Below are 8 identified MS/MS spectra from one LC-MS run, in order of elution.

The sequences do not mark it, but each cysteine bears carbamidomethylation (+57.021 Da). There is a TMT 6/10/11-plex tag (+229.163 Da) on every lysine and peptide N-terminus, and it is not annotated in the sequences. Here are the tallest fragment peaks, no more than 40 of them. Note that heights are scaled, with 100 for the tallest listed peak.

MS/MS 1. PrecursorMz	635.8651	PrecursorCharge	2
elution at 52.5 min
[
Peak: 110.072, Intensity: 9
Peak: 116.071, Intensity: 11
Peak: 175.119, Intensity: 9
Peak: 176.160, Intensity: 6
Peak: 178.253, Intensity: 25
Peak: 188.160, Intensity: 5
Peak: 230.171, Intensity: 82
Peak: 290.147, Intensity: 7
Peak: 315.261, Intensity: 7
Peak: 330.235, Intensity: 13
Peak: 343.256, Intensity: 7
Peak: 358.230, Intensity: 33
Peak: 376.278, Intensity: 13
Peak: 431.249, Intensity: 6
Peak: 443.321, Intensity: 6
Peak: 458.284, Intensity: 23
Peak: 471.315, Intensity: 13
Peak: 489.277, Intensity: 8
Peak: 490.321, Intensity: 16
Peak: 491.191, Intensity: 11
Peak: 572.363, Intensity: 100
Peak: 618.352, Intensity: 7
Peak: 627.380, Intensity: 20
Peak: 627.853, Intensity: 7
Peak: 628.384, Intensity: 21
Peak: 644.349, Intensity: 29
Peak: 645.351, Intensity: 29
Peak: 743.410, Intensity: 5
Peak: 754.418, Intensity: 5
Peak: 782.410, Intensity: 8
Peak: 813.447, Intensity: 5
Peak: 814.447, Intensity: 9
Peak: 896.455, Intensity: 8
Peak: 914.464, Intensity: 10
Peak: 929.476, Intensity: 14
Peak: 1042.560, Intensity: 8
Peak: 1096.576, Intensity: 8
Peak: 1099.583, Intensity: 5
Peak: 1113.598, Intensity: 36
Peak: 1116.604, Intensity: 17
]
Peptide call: LDADHNK
ID confidence: very high, 99%
Labelled peaks:
H immonium: 110.072
cleaved tag: 230.171
a1: 315.261
b1: 343.256
y1: 376.278
b2: 458.284
y2: 490.321
y3: 627.380
b4: 644.349
y5: 813.447

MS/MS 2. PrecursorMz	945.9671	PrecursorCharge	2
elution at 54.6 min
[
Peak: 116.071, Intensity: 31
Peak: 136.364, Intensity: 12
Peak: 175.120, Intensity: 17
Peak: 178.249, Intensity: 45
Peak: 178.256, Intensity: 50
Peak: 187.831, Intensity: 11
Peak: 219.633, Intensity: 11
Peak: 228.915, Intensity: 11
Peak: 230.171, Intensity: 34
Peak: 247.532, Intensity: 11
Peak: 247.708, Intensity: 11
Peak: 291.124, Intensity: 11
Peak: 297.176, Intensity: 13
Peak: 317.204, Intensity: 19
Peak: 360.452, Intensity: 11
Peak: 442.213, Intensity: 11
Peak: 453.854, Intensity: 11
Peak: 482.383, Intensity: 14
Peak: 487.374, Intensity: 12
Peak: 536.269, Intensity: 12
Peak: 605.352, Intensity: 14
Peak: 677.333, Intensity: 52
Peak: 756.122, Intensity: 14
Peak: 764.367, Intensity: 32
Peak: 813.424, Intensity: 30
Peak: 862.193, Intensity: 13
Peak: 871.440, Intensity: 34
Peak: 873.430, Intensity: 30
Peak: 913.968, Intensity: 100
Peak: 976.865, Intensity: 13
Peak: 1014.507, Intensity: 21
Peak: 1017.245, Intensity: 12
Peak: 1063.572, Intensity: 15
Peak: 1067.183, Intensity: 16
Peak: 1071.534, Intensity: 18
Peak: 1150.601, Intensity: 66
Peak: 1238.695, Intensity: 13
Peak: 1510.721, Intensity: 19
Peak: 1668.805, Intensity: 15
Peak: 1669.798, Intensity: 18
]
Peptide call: SSASDSHLGIAGM[Oxidation]QER
ID confidence: high, 90%
Labelled peaks:
y1: 175.120
cleaved tag: 230.171
b1: 317.204
b9++: 536.269
b5: 677.333
b6: 764.367
y8-CH4SO: 813.424
precursor-CH4SO++: 913.968
b8: 1014.507
y10-CH4SO: 1063.572
b9: 1071.534
y11-CH4SO: 1150.601
y15-CH4SO: 1510.721

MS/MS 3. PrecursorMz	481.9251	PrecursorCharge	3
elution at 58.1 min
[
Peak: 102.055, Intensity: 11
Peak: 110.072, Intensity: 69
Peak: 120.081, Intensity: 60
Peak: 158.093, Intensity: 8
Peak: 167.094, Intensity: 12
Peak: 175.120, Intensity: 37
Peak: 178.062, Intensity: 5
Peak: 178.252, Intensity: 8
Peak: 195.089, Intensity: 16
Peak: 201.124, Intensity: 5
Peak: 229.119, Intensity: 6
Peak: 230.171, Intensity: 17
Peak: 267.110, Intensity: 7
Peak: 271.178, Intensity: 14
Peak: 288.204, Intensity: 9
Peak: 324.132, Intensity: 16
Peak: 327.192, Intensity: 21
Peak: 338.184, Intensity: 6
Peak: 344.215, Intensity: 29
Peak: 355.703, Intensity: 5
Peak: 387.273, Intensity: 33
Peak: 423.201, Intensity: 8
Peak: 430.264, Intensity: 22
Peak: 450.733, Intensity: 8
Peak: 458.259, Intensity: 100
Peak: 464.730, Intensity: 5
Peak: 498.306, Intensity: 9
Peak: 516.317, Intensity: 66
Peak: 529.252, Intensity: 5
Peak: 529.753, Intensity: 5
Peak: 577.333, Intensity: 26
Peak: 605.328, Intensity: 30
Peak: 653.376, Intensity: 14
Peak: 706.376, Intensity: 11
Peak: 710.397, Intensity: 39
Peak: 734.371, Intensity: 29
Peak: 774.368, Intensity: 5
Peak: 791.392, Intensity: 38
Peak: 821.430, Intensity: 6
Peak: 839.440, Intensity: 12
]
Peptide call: NNFEGHEVIR
ID confidence: very high, 99%
Labelled peaks:
E immonium: 102.055
H immonium: 110.072
F immonium: 120.081
y1-NH3: 158.093
internal GH-CO: 167.094
y1: 175.120
internal GH: 195.089
internal EV-CO: 201.124
internal EV: 229.119
cleaved tag: 230.171
internal HE: 267.110
y2-NH3: 271.178
y2: 288.204
internal EGH: 324.132
y5++: 327.192
b1: 344.215
y6++: 355.703
y3: 387.273
internal GHEV: 423.201
a2: 430.264
b2: 458.259
b6++: 464.730
y4-H2O: 498.306
y4: 516.317
b7++: 529.252
b7++ 13C: 529.753
a3: 577.333
b3: 605.328
y5: 653.376
a4: 706.376
y6: 710.397
b4: 734.371
b5-NH3: 774.368
b5: 791.392
y7-H2O: 821.430
y7: 839.440

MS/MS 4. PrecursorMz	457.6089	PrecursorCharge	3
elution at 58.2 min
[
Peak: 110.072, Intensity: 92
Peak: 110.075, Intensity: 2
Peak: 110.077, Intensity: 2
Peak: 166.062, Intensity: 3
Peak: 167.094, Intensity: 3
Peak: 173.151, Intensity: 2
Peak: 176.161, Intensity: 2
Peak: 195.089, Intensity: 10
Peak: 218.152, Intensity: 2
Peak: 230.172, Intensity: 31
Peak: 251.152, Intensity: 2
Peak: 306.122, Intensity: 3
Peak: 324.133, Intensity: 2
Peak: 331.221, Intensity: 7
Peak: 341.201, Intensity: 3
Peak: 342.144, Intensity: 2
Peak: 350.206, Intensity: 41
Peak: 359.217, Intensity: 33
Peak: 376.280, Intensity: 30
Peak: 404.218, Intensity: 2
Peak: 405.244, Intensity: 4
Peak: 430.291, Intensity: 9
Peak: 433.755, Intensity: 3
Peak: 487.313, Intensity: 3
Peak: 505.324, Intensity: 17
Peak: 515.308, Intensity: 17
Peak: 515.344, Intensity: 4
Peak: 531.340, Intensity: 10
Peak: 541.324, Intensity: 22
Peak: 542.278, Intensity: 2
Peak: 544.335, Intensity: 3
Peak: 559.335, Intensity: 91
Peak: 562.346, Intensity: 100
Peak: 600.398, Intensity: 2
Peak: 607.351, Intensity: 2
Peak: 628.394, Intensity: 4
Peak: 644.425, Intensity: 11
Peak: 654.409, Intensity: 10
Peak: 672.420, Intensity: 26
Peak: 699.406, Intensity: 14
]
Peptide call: EVTIHGEK
ID confidence: very high, 99%
Labelled peaks:
H immonium: 110.072
internal HG-CO: 167.094
internal HG: 195.089
cleaved tag: 230.172
internal IH: 251.152
internal HGE-H2O: 306.122
internal HGE: 324.133
a1: 331.221
y4-H2O++: 341.201
y4++: 350.206
b1: 359.217
y1: 376.280
b5++: 405.244
a2: 430.291
b6++: 433.755
y2-H2O: 487.313
y2: 505.324
a3: 531.340
b3-H2O: 541.324
y3-H2O: 544.335
b3: 559.335
y3: 562.346
a4: 644.425
b4-H2O: 654.409
b4: 672.420
y4: 699.406

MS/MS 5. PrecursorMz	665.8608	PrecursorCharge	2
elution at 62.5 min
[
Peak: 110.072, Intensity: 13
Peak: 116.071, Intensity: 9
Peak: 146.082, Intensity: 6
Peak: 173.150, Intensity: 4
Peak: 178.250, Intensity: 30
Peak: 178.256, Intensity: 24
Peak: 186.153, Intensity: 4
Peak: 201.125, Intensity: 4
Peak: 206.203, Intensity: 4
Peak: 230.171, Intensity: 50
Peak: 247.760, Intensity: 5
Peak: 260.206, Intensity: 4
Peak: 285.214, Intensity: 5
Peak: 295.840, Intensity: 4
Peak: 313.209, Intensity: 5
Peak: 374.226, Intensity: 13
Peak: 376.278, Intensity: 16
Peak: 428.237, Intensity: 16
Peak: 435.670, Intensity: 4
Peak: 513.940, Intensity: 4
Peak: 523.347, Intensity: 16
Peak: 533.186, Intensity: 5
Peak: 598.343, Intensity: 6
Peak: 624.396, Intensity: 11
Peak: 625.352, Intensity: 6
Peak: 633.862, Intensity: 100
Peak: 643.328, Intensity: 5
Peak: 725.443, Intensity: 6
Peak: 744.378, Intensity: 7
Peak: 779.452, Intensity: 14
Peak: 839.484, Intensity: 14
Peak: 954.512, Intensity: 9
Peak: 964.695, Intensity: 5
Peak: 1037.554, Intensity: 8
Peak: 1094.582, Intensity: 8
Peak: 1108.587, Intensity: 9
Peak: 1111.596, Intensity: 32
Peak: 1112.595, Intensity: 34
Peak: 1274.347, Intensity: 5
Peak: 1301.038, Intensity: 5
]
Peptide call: M[Oxidation]DNTTFK
ID confidence: high, 90%
Labelled peaks:
cleaved tag: 230.171
y1: 376.278
b2-CH4SO: 428.237
y2: 523.347
y3: 624.396
precursor-CH4SO++: 633.862
b4-CH4SO: 643.328
y4: 725.443
b5-CH4SO: 744.378
y5: 839.484
y6: 954.512

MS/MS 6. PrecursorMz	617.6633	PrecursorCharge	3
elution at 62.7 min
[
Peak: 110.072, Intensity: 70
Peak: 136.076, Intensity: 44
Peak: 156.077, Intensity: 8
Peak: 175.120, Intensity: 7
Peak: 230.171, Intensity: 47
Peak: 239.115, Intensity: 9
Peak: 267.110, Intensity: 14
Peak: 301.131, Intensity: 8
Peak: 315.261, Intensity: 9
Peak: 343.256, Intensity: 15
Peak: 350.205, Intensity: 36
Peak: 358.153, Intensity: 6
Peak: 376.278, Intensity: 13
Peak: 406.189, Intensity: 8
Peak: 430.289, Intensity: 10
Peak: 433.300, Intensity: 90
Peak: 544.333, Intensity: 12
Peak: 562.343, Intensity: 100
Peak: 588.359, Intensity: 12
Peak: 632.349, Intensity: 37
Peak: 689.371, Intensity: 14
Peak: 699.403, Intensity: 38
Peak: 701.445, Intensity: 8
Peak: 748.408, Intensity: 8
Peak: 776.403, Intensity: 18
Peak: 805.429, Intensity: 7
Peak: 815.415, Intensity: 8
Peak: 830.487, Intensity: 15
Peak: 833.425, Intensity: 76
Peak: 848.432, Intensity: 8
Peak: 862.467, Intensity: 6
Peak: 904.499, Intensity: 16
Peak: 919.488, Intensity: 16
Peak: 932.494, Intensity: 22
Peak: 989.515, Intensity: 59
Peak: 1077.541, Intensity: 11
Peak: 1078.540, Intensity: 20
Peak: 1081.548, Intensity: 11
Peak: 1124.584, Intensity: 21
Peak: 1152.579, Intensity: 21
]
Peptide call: LSSDGSGVGYHEGK
ID confidence: very high, 99%
Labelled peaks:
H immonium: 110.072
Y immonium: 136.076
cleaved tag: 230.171
internal HE-CO: 239.115
internal HE: 267.110
internal YH: 301.131
a1: 315.261
b1: 343.256
y4++: 350.205
internal GYH: 358.153
y1: 376.278
b2: 430.289
y2: 433.300
y3-H2O: 544.333
y3: 562.343
b4: 632.349
b5: 689.371
y4: 699.403
a6: 748.408
b6: 776.403
a7: 805.429
b7-H2O: 815.415
b7: 833.425
y5: 862.467
a8: 904.499
y6: 919.488
b8: 932.494
b9: 989.515
a10: 1124.584
b10: 1152.579

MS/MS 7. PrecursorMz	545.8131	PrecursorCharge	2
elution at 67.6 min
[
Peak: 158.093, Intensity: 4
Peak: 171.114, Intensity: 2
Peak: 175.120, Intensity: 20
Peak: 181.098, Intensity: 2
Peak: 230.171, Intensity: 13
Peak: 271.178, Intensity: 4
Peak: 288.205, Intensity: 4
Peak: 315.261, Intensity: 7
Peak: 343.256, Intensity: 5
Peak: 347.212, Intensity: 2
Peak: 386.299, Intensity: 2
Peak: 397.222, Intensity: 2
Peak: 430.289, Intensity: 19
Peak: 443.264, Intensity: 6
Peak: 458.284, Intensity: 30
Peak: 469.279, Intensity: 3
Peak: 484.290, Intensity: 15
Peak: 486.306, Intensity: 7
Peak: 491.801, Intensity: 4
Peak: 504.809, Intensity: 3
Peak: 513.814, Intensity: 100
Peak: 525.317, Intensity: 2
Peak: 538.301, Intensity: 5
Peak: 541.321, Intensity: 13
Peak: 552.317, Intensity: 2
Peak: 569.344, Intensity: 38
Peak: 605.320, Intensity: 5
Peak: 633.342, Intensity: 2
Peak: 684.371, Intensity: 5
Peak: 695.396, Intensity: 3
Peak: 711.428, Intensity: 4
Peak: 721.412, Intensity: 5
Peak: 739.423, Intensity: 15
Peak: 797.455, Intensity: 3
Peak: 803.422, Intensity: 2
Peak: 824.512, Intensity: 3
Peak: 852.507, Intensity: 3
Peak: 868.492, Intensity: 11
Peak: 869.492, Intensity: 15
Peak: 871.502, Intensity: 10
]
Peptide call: LDM[Oxidation]PTIR
ID confidence: very high, 99%
Labelled peaks:
y1-NH3: 158.093
y1: 175.120
cleaved tag: 230.171
y2-NH3: 271.178
y2: 288.205
a1: 315.261
b1: 343.256
a2: 430.289
b2: 458.284
y4-NH3: 469.279
y4: 486.306
precursor-CH4SO++: 513.814
b3-CH4SO: 541.321
y5-CH4SO: 569.344
b3: 605.320
y5: 633.342
y6-CH4SO: 684.371
b5-CH4SO: 739.423
b5: 803.422
b6-CH4SO: 852.507

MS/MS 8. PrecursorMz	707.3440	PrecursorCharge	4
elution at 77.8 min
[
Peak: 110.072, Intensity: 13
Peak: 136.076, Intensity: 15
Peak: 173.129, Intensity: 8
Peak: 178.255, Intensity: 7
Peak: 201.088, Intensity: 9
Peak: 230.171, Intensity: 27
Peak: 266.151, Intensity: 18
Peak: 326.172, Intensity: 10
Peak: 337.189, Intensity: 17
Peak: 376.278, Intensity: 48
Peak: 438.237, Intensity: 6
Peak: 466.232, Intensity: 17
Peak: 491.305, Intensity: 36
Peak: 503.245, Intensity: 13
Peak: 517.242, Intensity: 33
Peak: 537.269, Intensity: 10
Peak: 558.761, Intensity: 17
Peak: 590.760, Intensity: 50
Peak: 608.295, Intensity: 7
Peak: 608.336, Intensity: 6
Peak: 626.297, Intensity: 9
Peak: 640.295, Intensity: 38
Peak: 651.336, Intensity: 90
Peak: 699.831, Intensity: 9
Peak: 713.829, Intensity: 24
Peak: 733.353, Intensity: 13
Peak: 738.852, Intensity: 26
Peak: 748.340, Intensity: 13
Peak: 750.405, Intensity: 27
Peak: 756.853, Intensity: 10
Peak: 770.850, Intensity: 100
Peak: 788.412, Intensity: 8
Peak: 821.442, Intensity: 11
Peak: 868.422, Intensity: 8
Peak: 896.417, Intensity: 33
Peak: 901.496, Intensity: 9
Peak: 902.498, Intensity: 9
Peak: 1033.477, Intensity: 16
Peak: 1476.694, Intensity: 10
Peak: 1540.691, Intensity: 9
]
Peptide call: QCGGTYHM[Oxidation]VFNPPAAEAVCDK
ID confidence: very high, 99%
Labelled peaks:
H immonium: 110.072
Y immonium: 136.076
internal AE: 201.088
cleaved tag: 230.171
internal PPA: 266.151
y3++: 326.172
internal PPAA: 337.189
y1: 376.278
internal PPAAE: 466.232
y2: 491.305
b7++: 517.242
internal PPAAEA: 537.269
b8++: 590.760
b9++: 640.295
y3: 651.336
b10++: 713.829
b5: 733.353
y4: 750.405
b11++: 770.850
y5: 821.442
a6: 868.422
b6: 896.417
b7: 1033.477
b11-CH4SO: 1476.694
b11: 1540.691

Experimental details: Species sampled: Desulfitobacterium hafniense DCB-2. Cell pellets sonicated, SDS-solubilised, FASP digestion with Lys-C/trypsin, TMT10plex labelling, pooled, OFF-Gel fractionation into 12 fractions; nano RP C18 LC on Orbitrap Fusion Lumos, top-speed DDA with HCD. The sample: strain: DCB-2; material: cells; extract: OFF-Gel peptide fraction; fraction: 05. The enzyme used for digestion was trypsin. Spectra were recorded on Orbitrap Fusion Lumos using HCD fragmentation.